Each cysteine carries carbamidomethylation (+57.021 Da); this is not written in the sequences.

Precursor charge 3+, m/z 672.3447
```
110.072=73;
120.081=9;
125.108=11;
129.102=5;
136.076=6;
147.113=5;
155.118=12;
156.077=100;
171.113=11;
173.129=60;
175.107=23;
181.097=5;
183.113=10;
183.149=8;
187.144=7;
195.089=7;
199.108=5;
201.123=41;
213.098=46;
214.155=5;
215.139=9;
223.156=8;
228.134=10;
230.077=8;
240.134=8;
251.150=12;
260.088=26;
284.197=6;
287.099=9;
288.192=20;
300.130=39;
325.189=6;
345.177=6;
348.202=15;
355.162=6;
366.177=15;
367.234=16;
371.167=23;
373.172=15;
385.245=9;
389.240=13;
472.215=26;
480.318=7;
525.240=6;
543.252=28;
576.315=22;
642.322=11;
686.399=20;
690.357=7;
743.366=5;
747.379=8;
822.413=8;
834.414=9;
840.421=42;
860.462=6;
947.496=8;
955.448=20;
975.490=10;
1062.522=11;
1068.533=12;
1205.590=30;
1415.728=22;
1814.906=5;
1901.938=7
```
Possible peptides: {"LSGDLNPLHIDPTVATASGH": 0.99}
Calculated monoisotopic mass: 2014.0120 Da
Precursor error: +0.1 ppm
Share of listed intensity explained: 76%
Specificity: one end was not made by the enzyme
Annotation: Imm-H = 110.072; y1 = 156.077; internal VA = 171.113; a2 = 173.129; internal PT-H2O = 181.097; b2-H2O = 183.113; y2-H2O = 195.089; internal PT = 199.108; b2 = 201.123; y2 = 213.098; internal LH-CO = 223.156; internal LN = 228.134; b3-H2O = 240.134; internal LH = 251.150; internal SGD = 260.088; y3 = 300.130; internal LNP = 325.189; a4 = 345.177; internal PLH = 348.202; b4-H2O = 355.162; internal HID = 366.177; y4 = 371.167; b4 = 373.172; y5 = 472.215; y6-H2O = 525.240; y6 = 543.252; internal PLHID = 576.315; y7 = 642.322; y8 = 743.366; y9-H2O = 822.413; y9 = 840.421; b9 = 947.496; y10 = 955.448; y11 = 1068.533; y12 = 1205.590; y14 = 1415.728; y18 = 1814.906; y19 = 1901.938

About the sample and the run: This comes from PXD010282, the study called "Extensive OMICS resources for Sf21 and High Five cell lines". Species listed for the study: Spodoptera frugiperda and Trichoplusia ni. Sample details: strain: Sf21; material: cells; extract: tryptic peptides, high pH reversed-phase prefractionated; method: MaxQuant Andromeda peak list, HCD FTMS. Digestion: trypsin. Multiply charged fragments may be listed at their singly charged m/z, since the data were charge-deconvoluted.